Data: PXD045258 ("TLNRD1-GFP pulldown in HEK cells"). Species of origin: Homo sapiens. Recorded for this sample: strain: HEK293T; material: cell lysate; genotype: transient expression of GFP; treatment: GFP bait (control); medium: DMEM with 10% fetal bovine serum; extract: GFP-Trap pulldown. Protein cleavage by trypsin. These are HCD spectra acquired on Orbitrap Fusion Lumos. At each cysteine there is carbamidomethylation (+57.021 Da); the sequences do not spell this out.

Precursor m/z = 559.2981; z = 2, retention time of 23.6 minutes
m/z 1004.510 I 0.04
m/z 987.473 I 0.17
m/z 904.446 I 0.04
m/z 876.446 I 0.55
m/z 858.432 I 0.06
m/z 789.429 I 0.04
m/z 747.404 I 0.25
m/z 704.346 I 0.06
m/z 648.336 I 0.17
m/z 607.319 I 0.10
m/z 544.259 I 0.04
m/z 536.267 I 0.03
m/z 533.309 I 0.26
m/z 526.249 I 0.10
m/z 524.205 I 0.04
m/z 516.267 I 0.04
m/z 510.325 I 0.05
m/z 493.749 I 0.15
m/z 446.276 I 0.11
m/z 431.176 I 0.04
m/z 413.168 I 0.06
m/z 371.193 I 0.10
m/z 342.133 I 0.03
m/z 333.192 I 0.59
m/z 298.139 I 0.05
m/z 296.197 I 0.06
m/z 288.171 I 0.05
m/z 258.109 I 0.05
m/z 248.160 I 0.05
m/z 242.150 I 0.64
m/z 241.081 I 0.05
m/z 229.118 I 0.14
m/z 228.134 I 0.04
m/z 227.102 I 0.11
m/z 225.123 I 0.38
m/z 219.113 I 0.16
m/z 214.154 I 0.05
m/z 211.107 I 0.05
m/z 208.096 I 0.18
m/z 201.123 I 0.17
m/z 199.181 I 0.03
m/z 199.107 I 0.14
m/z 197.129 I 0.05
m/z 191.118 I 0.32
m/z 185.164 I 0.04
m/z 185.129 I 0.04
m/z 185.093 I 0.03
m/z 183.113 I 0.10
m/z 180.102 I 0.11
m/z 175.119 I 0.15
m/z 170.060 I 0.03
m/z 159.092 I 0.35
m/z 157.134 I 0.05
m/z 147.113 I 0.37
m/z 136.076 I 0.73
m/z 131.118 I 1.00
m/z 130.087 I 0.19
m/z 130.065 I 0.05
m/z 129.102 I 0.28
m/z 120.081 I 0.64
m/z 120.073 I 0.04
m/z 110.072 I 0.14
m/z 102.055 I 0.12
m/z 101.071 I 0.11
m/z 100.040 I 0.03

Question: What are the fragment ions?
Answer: imm. Q (101.07), imm. E (102.06), y_1-H2O (129.10), y_1-NH3 (130.09), y_1 (147.11), imm. W (159.09), int SL-H2O (183.11), int SL (201.12), int EV-H2O (211.11), a_2 (214.15), b_2-NH3 (225.12), int EV (229.12), b_2 (242.15), int QE (258.11), y_2 (333.19), b_3 (371.19), int EVDS (431.18), y_3 (446.28), y_8-H2O²⁺ (493.75), y_4 (533.31), y_5 (648.34), y_6 (747.40), y_7-H2O (858.43), y_7 (876.45), y_8-NH3 (987.47), y_8 (1004.51)

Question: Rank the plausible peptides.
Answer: LQEVDSLWK, probability 99%

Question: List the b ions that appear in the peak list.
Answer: b2 and b3.

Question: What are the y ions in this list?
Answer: y1, y2, y3, y4, y5, y6, y7 and y8.

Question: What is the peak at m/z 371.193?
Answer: At m/z 371.193: b_3, corresponding to the first 3 residues (LQE), charge 1+.

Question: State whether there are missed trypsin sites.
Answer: None present.